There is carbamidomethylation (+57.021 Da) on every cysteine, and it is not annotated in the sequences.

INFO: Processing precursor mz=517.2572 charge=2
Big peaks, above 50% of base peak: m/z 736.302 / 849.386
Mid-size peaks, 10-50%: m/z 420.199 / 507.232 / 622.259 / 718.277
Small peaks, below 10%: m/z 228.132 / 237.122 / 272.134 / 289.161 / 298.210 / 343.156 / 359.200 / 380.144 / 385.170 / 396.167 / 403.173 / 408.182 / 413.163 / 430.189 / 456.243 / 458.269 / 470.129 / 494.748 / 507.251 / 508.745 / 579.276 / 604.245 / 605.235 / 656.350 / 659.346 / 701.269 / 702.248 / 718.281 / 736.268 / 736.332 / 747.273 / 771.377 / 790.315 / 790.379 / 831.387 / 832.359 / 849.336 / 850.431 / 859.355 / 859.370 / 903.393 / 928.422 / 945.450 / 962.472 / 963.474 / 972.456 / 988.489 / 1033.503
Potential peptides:
- ALLNDSMGGR 99%
Theoretical neutral mass: 1032.5022 Da | Precursor error: -2.3 ppm | Species: Caulobacter vibrioides | Observed mass: 1032.500 Da | Termini: one end was not made by the enzyme | Order not fixed by the main ion series: G8-R10
Labelled peaks:
* 228.132 = internal-LN
* 272.134 = y3-NH3+
* 289.161 = y3+
* 298.210 = b3+
* 403.173 = y4-NH3+
* 420.199 = y4+
* 430.189 = internal-LNDS
* 456.243 = internal-LLND
* 507.232 = y5+
* 508.745 = parent-NH3++
* 604.245 = y6-H2O+
* 605.235 = y6-NH3+
* 622.259 = y6+
* 736.302 = y7+
* 832.359 = y8-NH3+
* 849.386 = y8+
* 945.450 = y9-NH3+
* 962.472 = y9+
* 1033.503 = parent+

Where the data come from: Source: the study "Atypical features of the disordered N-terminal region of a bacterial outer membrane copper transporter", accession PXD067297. The origin of the sample is Caulobacter vibrioides NA1000. Recorded for this sample: strain: NA1000; medium: PYE. Digestion was done with trypsin. MS/MS acquired on timsTOF Pro.